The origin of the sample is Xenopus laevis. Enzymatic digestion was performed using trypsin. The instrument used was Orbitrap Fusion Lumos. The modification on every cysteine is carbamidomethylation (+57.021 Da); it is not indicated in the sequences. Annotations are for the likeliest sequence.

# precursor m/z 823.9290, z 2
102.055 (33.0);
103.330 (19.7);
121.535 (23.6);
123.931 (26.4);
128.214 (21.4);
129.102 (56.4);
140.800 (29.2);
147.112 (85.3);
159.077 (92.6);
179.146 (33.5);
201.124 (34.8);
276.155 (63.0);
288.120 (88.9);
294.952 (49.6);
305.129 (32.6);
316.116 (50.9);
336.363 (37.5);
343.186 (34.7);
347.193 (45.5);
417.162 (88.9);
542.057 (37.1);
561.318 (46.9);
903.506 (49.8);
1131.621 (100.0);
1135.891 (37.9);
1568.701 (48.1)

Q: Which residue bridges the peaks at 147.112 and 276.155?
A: Measured gap 129.043 versus residue mass 129.043: a match to glutamate (E).

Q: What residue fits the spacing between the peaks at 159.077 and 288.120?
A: They sit 129.043 apart, and that matches glutamate (E) (residue mass 129.043).

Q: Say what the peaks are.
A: 147.112 y1 +K | 276.155 y2 +E | 347.193 y3 +A | 561.318 y5 +TL | 903.506 y8 +DKV | 1131.621 y10 +DL | 159.077 b2 +TG | 288.120 b3 +E | 417.162 b4 +E | 129.102 y1-H2O | 201.124 internal VT | 102.055 immonium E

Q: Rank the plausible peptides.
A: TGEEVDLDKVTLAEK
Match confidence: 99%

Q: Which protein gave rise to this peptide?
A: Neurabin-1 (ppp1r9al.S, A0A8J0U0G3), residues 130 to 144 (other genes whose proteins hold it: 2).

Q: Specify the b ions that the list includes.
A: b2, b3 and b4.

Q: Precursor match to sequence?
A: Taking 823.9278 as the calculated m/z, the error equals +1.5 ppm.